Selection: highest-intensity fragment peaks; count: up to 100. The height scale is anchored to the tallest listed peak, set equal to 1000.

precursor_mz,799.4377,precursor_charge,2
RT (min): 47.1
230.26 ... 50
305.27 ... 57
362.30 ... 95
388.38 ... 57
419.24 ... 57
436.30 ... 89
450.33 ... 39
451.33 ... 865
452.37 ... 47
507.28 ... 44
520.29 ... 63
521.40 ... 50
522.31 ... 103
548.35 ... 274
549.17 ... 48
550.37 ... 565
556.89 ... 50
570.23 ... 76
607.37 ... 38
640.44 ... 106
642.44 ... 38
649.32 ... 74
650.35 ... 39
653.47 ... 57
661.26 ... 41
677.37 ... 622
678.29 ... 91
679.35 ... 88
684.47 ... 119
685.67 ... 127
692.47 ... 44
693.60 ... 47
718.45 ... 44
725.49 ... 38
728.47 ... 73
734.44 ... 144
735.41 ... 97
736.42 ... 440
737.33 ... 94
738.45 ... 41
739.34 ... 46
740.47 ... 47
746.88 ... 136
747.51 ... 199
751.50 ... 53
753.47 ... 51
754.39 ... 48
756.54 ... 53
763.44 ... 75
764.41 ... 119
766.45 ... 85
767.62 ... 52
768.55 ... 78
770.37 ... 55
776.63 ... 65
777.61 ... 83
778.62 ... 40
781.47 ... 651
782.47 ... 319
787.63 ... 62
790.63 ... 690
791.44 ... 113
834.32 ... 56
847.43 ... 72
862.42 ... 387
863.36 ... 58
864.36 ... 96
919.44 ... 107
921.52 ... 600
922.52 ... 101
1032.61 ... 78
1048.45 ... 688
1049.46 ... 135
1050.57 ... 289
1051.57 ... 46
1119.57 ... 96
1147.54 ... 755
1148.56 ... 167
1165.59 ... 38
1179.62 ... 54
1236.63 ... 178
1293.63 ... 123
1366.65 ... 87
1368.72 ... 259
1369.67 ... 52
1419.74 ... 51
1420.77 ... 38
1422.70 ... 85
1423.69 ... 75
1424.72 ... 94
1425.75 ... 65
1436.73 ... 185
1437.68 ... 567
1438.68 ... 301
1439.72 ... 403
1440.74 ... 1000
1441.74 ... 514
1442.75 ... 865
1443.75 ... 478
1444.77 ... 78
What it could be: {"[TMTpro]-GGEEGQGEVK[TMTpro]": "99%"}
PTMs: a TMTpro tag on the N-terminus and a TMTpro tag on K10
Chemical formula: C55[13C]14H114N14[15N]4O24
Calculated monoisotopic mass: 1596.8604 Da
Backbone bonds with an ion: 9 of 9
From protein: Cerebellar degeneration-related protein 2-like (CDR2L, Q86X02)
Protein's organism: Homo sapiens
Order not shown by the fragments: none
Peak labels:
- 362.30: b1
- 419.24: b2
- 451.33: y1
- 452.37: y1 isotope
- 520.29: a3
- 548.35: b3
- 549.17: b3 isotope
- 550.37: y2
- 649.32: a4
- 677.37: b4
- 678.29: b4 isotope
- 718.45: y4-H2O
- 734.44: b5
- 736.42: y4
- 737.33: y4 isotope
- 790.63: precursor-H2O(2+)
- 847.43: y5-NH3
- 862.42: b6
- 863.36: b6 isotope
- 864.36: y5
- 919.44: b7
- 921.52: y6
- 922.52: y6 isotope
- 1032.61: y7-H2O
- 1048.45: b8
- 1049.46: b8 isotope
- 1050.57: y7
- 1051.57: y7 isotope
- 1119.57: a9
- 1147.54: b9
- 1148.56: b9 isotope
- 1179.62: y8
- 1236.63: y9

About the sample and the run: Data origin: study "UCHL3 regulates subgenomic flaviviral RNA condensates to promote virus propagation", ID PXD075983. Species of origin: Homo sapiens. Recorded for this sample: strain: HEK293; material: streptavidin pulldown of cell lysate; extract: biotinylated proteins (BASU proximity labelling, streptavidin enrichment); mixed conditions: ZIKV sfRNA-BoxB or control RNA motif, Zika virus or mock infection. Proteolytic enzyme: trypsin. Data were collected with CID fragmentation on Q Exactive HF. Fragments were measured at unit resolution, so match them within 0.5 m/z.